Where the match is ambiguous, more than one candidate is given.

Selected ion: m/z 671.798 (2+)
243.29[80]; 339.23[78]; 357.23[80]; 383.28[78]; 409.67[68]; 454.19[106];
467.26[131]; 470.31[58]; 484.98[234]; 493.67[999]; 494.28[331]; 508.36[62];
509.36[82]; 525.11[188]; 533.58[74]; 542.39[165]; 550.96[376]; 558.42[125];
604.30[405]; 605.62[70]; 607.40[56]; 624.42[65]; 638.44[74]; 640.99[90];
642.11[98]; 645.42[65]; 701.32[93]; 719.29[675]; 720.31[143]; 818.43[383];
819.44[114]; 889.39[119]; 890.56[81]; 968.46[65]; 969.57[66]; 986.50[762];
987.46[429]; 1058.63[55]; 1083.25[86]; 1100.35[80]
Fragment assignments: y3 +C(+57.02)C(+57.02)K (467.26); y4 +H (604.30); y5 +D (719.29); y6 +V (818.43); y6++ (409.67); y7 +A (889.39); y8 +P (986.50); y8++ (493.67); y9 +N (1100.35); y9++ (550.96); b2 +(+27.99)-TI (243.29); b3 +N (357.23); b4 +P (454.19); b6 +AV (624.42); y5-H2O (701.32); y8-H2O (968.46); y8-NH3 (969.57); y8-H2O++ (484.98); b3-H2O (339.23); b5-NH3 (508.36); y5 M+1 (720.31); y6 M+1 (819.44); y7 M+1 (890.56); y8 M+1 (987.46)
Proposed sequence: (+27.99)-TINPAVDHC(+57.02)C(+57.02)K
Estimated confidence: high
Mods: formylation on the N-terminus, carbamidomethylation on C9 and carbamidomethylation on C10; Matched intensity: 77%; Bonds covered: 7 of 10; Protein: Afamin (AFM, P43652); Residues whose order the peaks leave open: T1-I2, C9-K11

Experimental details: Sample organism: Homo sapiens. Experimental condition: material: blood plasma, immunodepleted of 14 abundant proteins. Peptides were generated by digestion with trypsin. Acquisition: CID on LTQ Orbitrap Elite. Fragments were measured at unit resolution, so match them within 0.5 m/z.